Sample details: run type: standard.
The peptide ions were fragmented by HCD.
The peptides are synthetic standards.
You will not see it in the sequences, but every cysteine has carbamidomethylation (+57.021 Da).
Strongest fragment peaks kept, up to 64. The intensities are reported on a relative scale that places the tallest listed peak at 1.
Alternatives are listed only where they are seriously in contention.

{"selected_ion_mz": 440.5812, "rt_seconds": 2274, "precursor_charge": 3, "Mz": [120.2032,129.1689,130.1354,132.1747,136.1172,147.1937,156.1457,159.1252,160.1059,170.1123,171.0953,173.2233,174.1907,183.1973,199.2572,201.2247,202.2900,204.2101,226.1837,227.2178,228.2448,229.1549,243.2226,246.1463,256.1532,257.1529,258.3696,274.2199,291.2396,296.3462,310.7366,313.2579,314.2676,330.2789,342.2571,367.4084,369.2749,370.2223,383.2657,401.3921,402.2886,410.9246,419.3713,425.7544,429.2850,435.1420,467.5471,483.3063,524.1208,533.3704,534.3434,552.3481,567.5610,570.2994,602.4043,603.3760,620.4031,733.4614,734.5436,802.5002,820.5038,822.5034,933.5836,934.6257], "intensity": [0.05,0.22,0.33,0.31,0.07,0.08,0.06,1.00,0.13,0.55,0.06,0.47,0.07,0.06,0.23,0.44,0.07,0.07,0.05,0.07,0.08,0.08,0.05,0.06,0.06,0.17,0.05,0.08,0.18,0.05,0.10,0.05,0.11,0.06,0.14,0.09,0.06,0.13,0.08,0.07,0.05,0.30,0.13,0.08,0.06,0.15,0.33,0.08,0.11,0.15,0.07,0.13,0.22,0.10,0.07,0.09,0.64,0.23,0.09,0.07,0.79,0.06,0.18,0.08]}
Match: WSLISLSNKSGK
Confidence: 60%
Not ruled out: something unlisted (40%)
Precursor neutral mass: 1318.722 Da
Interpreted peaks: none